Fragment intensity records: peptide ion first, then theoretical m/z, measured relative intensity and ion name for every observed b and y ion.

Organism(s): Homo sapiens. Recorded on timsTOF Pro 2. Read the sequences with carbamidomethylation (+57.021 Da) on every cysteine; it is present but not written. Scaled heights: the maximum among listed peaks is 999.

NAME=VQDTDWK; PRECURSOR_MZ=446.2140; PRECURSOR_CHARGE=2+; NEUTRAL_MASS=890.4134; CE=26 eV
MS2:
228.134 / 408 [b(2)];
333.192 / 999 [y(2)];
343.161 / 216 [b(3)];
448.219 / 233 [y(3)];
549.267 / 92 [y(4)];
559.236 / 291 [b(5)];
664.294 / 733 [y(5)];
792.352 / 500 [y(6)]

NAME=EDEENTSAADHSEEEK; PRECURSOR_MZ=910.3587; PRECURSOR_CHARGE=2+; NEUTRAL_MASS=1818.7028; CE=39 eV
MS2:
374.119 / 956 [b(3)];
718.253 / 825 [b(6)];
758.332 / 217 [y(6)];
873.358 / 261 [y(7)];
876.322 / 630 [b(8)];
944.396 / 999 [y(8)]

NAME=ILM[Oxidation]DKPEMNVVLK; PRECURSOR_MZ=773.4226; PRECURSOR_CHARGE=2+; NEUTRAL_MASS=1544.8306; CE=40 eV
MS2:
227.175 / 386 [b(2)];
260.197 / 999 [y(2)];
359.265 / 466 [y(3)];
374.211 / 866 [b(3)];
458.334 / 293 [y(4)];
489.238 / 733 [b(4)];
572.377 / 293 [y(5)];
617.333 / 946 [b(5)];
703.417 / 706 [y(6)];
843.428 / 613 [b(7)];
929.512 / 506 [y(8)];
1057.607 / 320 [y(9)];
1088.511 / 333 [b(9)];
1172.634 / 146 [y(10)];
1187.580 / 546 [b(10)];
1286.648 / 133 [b(11)]

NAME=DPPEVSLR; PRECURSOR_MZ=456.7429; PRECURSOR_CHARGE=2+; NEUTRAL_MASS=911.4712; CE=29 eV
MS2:
213.087 / 257 [b(2)];
288.203 / 290 [y(2)];
310.140 / 156 [b(3)];
375.235 / 72 [y(3)];
439.182 / 153 [b(4)];
474.303 / 283 [y(4)];
538.251 / 111 [b(5)];
603.346 / 348 [y(5)];
700.399 / 999 [y(6)];
797.452 / 153 [y(7)]

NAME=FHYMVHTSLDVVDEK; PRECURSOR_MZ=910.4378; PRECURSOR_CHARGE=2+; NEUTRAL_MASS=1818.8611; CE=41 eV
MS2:
285.135 / 480 [b(2)];
391.182 / 999 [y(3)];
448.198 / 864 [b(3)];
490.251 / 480 [y(4)];
579.238 / 250 [b(4)];
589.319 / 922 [y(5)];
678.307 / 500 [b(5)];
815.366 / 461 [b(6)];
1241.637 / 192 [y(11)]

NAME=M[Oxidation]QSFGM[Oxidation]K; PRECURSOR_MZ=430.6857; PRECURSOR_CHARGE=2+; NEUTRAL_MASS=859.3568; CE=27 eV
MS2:
351.170 / 633 [y(3)];
363.133 / 155 [b(3)];
498.238 / 563 [y(4)];
585.270 / 999 [y(5)];
713.329 / 324 [y(6)]

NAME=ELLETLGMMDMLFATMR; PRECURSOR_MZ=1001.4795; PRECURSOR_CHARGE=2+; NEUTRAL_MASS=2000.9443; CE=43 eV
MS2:
243.134 / 980 [b(2)];
306.159 / 204 [y(2)];
356.218 / 759 [b(3)];
407.207 / 222 [y(3)];
478.244 / 666 [y(4)];
485.261 / 574 [b(4)];
586.308 / 870 [b(5)];
625.313 / 962 [y(5)];
699.392 / 999 [b(6)];
738.397 / 407 [y(6)];
756.414 / 185 [b(7)];
869.437 / 185 [y(7)];
887.454 / 777 [b(8)];
984.464 / 906 [y(8)];
1115.505 / 407 [y(9)];
1303.567 / 444 [y(11)]